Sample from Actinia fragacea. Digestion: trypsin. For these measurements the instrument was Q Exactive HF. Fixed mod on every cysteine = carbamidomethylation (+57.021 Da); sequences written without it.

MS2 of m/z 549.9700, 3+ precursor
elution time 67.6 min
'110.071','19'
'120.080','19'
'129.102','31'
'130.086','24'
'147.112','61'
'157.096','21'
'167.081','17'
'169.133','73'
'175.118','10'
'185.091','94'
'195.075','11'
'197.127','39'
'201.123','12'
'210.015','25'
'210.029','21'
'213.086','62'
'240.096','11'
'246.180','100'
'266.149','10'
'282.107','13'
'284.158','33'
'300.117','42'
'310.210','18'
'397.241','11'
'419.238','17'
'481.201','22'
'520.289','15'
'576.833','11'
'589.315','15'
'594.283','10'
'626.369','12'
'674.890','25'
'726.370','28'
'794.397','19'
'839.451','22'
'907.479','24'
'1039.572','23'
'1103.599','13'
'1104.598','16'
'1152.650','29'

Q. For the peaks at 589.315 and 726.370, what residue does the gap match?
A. The gap comes to 137.055. The residue that fits is histidine (H), residue mass 137.059.

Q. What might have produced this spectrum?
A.
* DPSPVLSILHEVDVK, probability 99%

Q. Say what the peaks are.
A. y1 +K (147.11); y2 +V (246.18); y5 +EVD (589.32); y6 +H (726.37); y7 +L (839.45); y9 +SI (1039.57); y9^2+ (520.29); y10 +L (1152.65); y10^2+ (576.83); y11^2+ +V (626.37); y12^2+ +P (674.89); b2 +DP (213.09); b3 +S (300.12); y1-H2O (129.10); y1-NH3 (130.09); b2-H2O (195.08); b3-H2O (282.11); a2 (185.09); int. PV-CO (169.13); int. PV (197.13); int. LS (201.12); int. SPV-H2O (266.15); int. SPV (284.16); int. PVL (310.21); int. SPVL (397.24); int. HEVD (481.20); imm(H) (110.07)

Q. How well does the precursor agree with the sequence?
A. Referenced to the computed m/z of 549.9699, the error is +0.1 ppm.

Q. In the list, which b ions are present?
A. b2 and b3.

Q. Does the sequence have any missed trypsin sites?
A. No missed sites.

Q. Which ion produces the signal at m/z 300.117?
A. The ion b3 gives the peak at m/z 300.117; it corresponds to the first 3 residues (DPS), charge 1+.